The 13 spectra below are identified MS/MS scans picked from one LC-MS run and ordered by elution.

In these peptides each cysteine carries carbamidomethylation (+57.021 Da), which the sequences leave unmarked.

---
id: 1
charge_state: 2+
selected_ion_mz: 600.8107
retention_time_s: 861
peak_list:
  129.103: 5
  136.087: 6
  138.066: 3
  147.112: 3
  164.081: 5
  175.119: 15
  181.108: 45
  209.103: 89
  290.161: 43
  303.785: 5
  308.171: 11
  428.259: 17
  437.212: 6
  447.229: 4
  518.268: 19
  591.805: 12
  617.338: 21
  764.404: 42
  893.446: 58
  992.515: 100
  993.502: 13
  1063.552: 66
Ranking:
1) HAVEFVASNAR 99%
Chemical formula: C52H81N17O16
Cleavages seen: 8 of 10
Matched peaks: y1+ (175.12), a2+ (181.11), b2+ (209.10), b3-H2O+ (290.16), b3+ (308.17), b4+ (437.21), y4+ (447.23), y5+ (518.27), precursor-H2O++ (591.81), y6+ (617.34), y7+ (764.40), y8+ (893.45), y9+ (992.52), y10+ (1063.55)

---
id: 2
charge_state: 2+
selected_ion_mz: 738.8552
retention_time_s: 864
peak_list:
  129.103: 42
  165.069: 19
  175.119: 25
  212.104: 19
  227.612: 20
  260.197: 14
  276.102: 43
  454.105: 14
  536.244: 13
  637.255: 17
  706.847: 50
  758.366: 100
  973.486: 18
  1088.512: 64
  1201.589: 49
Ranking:
1) M(ox)QIDSKPEELDR 90%
Chemical formula: C60H101N17O24S
Cleavages seen: 5 of 11
Matched peaks: y1+ (175.12), b2-CH4SO+ (212.10), b2+ (276.10), y9-NH3++ (536.24), precursor-CH4SO++ (706.85), y6+ (758.37), y8+ (973.49), y9+ (1088.51), y10+ (1201.59)

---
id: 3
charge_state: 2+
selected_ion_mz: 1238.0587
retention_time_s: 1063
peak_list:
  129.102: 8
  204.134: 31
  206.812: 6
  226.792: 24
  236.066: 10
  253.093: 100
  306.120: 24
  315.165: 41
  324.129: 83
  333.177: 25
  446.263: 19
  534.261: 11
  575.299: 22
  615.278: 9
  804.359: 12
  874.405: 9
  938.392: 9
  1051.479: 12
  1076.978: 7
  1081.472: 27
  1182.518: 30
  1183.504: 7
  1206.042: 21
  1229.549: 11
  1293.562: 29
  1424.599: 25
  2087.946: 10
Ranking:
1) DHAPLM(ox)QEINQTGGYNDEIEGK 99%
Chemical formula: C103H159N29O40S
Cleavages seen: 12 of 21
Matched peaks: y1-H2O+ (129.10), y2+ (204.13), b2+ (253.09), b3-H2O+ (306.12), y3-H2O+ (315.17), b3+ (324.13), y3+ (333.18), y4+ (446.26), b5+ (534.26), y5+ (575.30), internal PLM(ox)QE (615.28), y7+ (804.36), b8-CH4SO+ (874.41), b8+ (938.39), b9+ (1051.48), y10+ (1081.47), y11+ (1182.52), precursor-NH3++ (1229.55), y12-NH3+ (1293.56), y13+ (1424.60)

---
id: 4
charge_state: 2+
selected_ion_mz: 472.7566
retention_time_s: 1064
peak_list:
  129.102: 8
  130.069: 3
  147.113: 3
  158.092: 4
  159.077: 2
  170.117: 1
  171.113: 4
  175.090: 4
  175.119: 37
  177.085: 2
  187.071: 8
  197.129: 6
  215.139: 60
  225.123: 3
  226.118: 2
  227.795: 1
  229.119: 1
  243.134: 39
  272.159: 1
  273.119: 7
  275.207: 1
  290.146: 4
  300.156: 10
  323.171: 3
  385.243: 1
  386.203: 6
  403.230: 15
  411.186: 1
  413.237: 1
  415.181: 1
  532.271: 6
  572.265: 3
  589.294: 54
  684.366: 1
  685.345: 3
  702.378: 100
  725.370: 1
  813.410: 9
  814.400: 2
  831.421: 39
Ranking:
1) IELGEIDR 99%
Chemical formula: C40H69N11O15
Cleavages seen: 7 of 7
Matched peaks: y1-NH3+ (158.09), internal GE-CO (159.08), internal LG (171.11), y1+ (175.12), internal GE (187.07), a2+ (215.14), b2-H2O+ (225.12), internal ID (229.12), b2+ (243.13), y2-NH3+ (273.12), y2+ (290.15), internal ELG (300.16), a4+ (385.24), y3-NH3+ (386.20), y3+ (403.23), b4+ (413.24), internal GEID (415.18), y4+ (532.27), y5-NH3+ (572.27), y5+ (589.29), y6-H2O+ (684.37), y6-NH3+ (685.35), y6+ (702.38), y7-H2O+ (813.41), y7-NH3+ (814.40), y7+ (831.42)

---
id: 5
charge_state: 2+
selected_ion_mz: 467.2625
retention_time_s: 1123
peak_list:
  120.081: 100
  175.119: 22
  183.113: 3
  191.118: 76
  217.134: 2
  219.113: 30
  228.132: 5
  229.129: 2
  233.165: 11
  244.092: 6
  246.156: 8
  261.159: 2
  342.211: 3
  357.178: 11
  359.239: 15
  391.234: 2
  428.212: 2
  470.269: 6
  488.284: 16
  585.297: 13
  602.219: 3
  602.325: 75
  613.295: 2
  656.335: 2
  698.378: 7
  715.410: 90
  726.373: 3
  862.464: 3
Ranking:
1) AFLNELAR 99%
Chemical formula: C42H68N12O12
Cleavages seen: 6 of 7
Matched peaks: imm. F (120.08), y1+ (175.12), a2+ (191.12), b2+ (219.11), internal LN (228.13), y2-NH3+ (229.13), internal FL-CO (233.17), internal NE (244.09), y2+ (246.16), internal FL (261.16), y3-NH3+ (342.21), internal LNE (357.18), y3+ (359.24), internal NELA (428.21), y4-H2O+ (470.27), y4+ (488.28), y5-NH3+ (585.30), y5+ (602.33), y6-NH3+ (698.38), y6+ (715.41)

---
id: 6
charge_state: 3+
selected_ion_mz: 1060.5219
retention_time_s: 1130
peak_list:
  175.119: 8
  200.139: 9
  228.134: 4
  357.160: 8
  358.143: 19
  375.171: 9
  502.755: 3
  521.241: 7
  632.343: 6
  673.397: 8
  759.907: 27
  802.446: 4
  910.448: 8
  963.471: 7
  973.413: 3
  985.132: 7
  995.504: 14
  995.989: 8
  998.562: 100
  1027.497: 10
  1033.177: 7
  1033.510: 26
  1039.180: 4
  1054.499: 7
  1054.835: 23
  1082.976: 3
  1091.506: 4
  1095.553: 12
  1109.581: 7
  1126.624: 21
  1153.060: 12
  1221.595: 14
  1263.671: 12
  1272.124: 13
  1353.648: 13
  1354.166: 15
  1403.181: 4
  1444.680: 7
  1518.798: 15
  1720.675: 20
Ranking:
1) QVM(ox)VYTHDSIGLGEDGPTHQPVEQVASLR 99%
Chemical formula: C136H215N39O47S
Cleavages seen: 17 of 28
Matched peaks: y1+ (175.12), a2+ (200.14), b2+ (228.13), b3-H2O+ (357.16), b3-NH3+ (358.14), b3+ (375.17), y11++ (632.34), y6+ (673.40), y14++ (759.91), y7+ (802.45), y17++ (910.45), b8-NH3+ (973.41), y19++ (995.50), y9+ (998.56), precursor-CH4SO+++ (1039.18), precursor-H2O+++ (1054.50), precursor-NH3+++ (1054.84), b20-NH3++ (1082.98), b20++ (1091.51), y21++ (1095.55), y10-NH3+ (1109.58), y10+ (1126.62), y22++ (1153.06), y23++ (1221.60), y11+ (1263.67), y24++ (1272.12), y25++ (1353.65), b26++ (1403.18), y14+ (1518.80)

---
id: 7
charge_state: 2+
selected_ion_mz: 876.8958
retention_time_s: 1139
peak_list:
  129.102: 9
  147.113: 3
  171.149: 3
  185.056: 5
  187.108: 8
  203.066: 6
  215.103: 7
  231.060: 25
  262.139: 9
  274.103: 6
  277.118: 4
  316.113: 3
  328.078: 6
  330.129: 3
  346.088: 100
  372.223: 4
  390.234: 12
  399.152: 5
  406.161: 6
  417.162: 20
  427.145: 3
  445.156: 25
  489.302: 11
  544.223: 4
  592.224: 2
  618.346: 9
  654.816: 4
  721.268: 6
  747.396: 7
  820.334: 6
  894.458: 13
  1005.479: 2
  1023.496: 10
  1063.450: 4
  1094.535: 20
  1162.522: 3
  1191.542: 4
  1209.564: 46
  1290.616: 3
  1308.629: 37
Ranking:
1) DDDVVDAEFEEVKDK 99%
Chemical formula: C74H113N17O32
Cleavages seen: 12 of 14
Matched peaks: y1-H2O+ (129.10), y1+ (147.11), internal DV-CO (187.11), a2+ (203.07), internal DV (215.10), b2+ (231.06), y2+ (262.14), internal EF (277.12), internal DAE (316.11), b3-H2O+ (328.08), internal DDV (330.13), b3+ (346.09), y3-H2O+ (372.22), y3+ (390.23), internal EFE (406.16), a4+ (417.16), b4-H2O+ (427.15), b4+ (445.16), y4+ (489.30), b5+ (544.22), y5+ (618.35), y11++ (654.82), y7+ (894.46), y8-H2O+ (1005.48), y8+ (1023.50), y9+ (1094.54), y10-H2O+ (1191.54), y10+ (1209.56), y11-H2O+ (1290.62), y11+ (1308.63)

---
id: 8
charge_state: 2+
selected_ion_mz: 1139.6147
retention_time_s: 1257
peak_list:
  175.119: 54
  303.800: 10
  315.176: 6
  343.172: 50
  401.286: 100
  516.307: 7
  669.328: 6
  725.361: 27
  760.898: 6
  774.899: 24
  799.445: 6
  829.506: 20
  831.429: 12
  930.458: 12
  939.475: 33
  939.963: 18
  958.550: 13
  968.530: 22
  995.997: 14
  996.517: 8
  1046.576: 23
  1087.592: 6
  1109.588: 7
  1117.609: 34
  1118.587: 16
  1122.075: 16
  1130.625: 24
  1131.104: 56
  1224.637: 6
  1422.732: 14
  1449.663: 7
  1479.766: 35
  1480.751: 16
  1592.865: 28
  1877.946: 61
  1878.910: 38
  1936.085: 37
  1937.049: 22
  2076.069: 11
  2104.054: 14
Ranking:
1) GERPFVLGPTHEEVITDLIR 99%
Chemical formula: C102H164N28O31
Cleavages seen: 15 of 19
Matched peaks: y1+ (175.12), a3+ (315.18), b3+ (343.17), y3+ (401.29), y4+ (516.31), b6-NH3+ (669.33), b13++ (725.36), b14++ (774.90), b7+ (799.45), y7+ (829.51), b15++ (831.43), b17-H2O++ (930.46), b17++ (939.48), y8+ (958.55), y17++ (968.53), b18++ (996.00), y18++ (1046.58), y9+ (1087.59), precursor-H2O++ (1130.63), precursor-NH3++ (1131.10), y10+ (1224.64), y12+ (1422.73), y13+ (1479.77), y14+ (1592.87), b17+ (1877.95), y17+ (1936.09)

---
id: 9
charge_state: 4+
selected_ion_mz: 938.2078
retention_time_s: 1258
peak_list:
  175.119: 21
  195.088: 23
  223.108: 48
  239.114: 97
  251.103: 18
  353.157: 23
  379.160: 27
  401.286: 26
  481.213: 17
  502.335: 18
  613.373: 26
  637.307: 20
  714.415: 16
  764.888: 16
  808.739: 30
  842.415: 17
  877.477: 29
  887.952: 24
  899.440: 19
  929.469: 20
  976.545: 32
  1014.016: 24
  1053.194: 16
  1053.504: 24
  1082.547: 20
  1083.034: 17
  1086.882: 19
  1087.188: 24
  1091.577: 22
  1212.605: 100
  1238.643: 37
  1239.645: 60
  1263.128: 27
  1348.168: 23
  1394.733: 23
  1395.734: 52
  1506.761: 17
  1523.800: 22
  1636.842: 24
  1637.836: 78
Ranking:
1) SYQLTAEDFGLTPYHQEQLAGGTPEENRDILTR 90%
Chemical formula: C163H249N45O57
Cleavages seen: 11 of 32
Matched peaks: y1+ (175.12), a2+ (223.11), b2+ (251.10), b3+ (379.16), y4+ (502.34), y14++ (764.89), y21+++ (808.74), y22+++ (842.42), y18++ (1014.02), y28+++ (1053.19), y19++ (1082.55), y21++ (1212.61), y22++ (1263.13), y24++ (1348.17)

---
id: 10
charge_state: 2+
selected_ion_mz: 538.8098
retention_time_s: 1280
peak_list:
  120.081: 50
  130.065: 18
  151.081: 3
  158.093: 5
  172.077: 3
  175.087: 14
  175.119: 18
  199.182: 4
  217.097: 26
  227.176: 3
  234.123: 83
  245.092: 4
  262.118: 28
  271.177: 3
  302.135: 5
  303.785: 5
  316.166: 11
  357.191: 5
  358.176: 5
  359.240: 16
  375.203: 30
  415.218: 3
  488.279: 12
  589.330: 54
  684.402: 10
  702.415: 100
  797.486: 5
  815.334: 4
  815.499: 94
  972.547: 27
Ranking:
1) NFLLTEALR 99%
Chemical formula: C49H81N13O14
Cleavages seen: 5 of 8
Matched peaks: imm. F (120.08), y1-NH3+ (158.09), y1+ (175.12), internal LL-CO (199.18), internal LL (227.18), a2+ (234.12), b2-NH3+ (245.09), b2+ (262.12), y2-NH3+ (271.18), internal TEA (302.14), b3-H2O+ (357.19), b3-NH3+ (358.18), y3+ (359.24), b3+ (375.20), internal LTEA (415.22), b5+ (589.33), y6-H2O+ (684.40), y6+ (702.42), y7-H2O+ (797.49), y7+ (815.50)

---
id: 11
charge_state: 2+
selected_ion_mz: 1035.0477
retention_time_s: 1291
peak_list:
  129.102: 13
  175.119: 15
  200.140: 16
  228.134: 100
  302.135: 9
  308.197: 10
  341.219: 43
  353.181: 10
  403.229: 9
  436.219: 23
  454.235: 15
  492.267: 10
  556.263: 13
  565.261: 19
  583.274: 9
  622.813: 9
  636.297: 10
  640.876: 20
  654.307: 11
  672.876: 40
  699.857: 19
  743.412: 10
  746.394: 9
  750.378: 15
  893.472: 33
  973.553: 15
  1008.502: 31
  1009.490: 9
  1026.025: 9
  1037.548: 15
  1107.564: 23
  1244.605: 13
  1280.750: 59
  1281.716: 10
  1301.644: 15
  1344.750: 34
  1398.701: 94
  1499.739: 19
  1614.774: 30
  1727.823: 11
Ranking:
1) (pyro)-QQLTEAAPPLPVVSVPHM(ox)R 90%
Chemical formula: C92H149N25O27S
Cleavages seen: 8 of 18
Matched peaks: y1+ (175.12), internal TEA (302.14), internal PPL (308.20), b3+ (353.18), b4-H2O+ (436.22), b4+ (454.24), y4-CH4SO+ (492.27), y4+ (556.26), b5-H2O+ (565.26), b5+ (583.27), b6-H2O+ (636.30), y12-CH4SO++ (640.88), b6+ (654.31), y12++ (672.88), y9-CH4SO+ (973.55), precursor-H2O++ (1026.03), y9+ (1037.55), y12-CH4SO+ (1280.75), y12+ (1344.75)
Probably co-isolated: INIIDTPGHVDFTIEVER (2+), giving b2+ (228.13), b3+ (341.22), y3+ (403.23), y7+ (893.47), y8+ (1008.50), y9+ (1107.56), y11+ (1301.64), y12+ (1398.70), y13+ (1499.74), y14+ (1614.77)

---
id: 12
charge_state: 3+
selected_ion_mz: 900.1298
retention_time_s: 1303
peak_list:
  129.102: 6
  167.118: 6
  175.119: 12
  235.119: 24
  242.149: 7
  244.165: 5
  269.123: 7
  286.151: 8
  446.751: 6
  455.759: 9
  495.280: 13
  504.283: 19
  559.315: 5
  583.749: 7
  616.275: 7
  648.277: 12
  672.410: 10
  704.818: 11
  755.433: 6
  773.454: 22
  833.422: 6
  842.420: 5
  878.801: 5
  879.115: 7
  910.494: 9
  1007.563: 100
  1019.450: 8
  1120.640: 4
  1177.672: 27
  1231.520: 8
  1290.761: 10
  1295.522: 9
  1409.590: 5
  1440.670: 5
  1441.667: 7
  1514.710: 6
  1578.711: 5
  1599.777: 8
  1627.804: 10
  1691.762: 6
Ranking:
1) ERPGVM(ox)FADM(ox)ELIGIPHTIVLGDR 98%
Chemical formula: C118H192N32O36S2
Cleavages seen: 13 of 23
Matched peaks: y1+ (175.12), internal PH (235.12), b2-NH3+ (269.12), b2+ (286.15), y8-H2O++ (446.75), y8++ (455.76), y9-H2O++ (495.28), y9++ (504.28), y5+ (559.32), b10++ (583.75), b11++ (648.28), y6+ (672.41), b12++ (704.82), y7-H2O+ (755.43), y7+ (773.45), y8+ (910.49), y9+ (1007.56), b9+ (1019.45), y10+ (1120.64), y11+ (1177.67), y12+ (1290.76), b11+ (1295.52), b14+ (1578.71), b15-CH4SO+ (1627.80)

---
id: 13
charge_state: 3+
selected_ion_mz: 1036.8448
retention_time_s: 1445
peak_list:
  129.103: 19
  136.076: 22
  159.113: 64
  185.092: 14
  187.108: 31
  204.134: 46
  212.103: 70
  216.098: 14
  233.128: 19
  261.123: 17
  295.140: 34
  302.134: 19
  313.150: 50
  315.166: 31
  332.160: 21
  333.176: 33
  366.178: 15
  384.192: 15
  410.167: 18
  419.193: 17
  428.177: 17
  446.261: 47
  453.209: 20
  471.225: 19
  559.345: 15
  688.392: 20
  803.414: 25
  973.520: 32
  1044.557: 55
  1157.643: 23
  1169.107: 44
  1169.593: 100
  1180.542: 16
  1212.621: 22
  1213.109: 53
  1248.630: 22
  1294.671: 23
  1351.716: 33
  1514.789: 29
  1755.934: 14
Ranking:
1) SVDPNTASPYASYLQYGHIAGIDEILEGK 99%
Chemical formula: C139H210N34O47
Cleavages seen: 14 of 28
Matched peaks: y1-H2O+ (129.10), imm. Y (136.08), a2+ (159.11), internal SP (185.09), b2+ (187.11), y2+ (204.13), internal PN (212.10), internal NT (216.10), internal PY-CO (233.13), internal PY (261.12), internal PNT-H2O (295.14), b3+ (302.13), internal PNT (313.15), y3-H2O+ (315.17), internal PYA (332.16), y3+ (333.18), internal ASPY (419.19), internal DPNT (428.18), y4+ (446.26), y5+ (559.35), y6+ (688.39), y7+ (803.41), y9+ (973.52), y10+ (1044.56), y11+ (1157.64), y13+ (1351.72), y14+ (1514.79), y16+ (1755.93)

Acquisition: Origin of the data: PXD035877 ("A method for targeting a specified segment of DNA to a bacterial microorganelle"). Source species: Escherichia coli. The study repurposes the Citrobacter freundii propanediol utilisation (Pdu) microcompartment, expressed in Escherichia coli, to package a specified DNA segment via an engineered LacI repressor targeted into the shell lumen. Twin-Strep-tagged microcompartments were affinity-purified, separated by SDS-PAGE, and selected gel bands were analysed by mass spectrometry to identify shell proteins and the PduD(1-18)-LacI-EGFP fusion. The sample: strain: JW0336 (Keio collection, lacI deletion); material: affinity-purified Pdu microcompartments; treatment: L-arabinose induction; dose: 0.4% L-arabinose; time: 1 h induction; medium: M9 minimal medium with 0.2% glucose; extract: SDS-PAGE gel band tryptic digest; method: nanoLC C18, solariX XR FT-ICR, HCD MS/MS. The protease used was trypsin. Fragmented using HCD.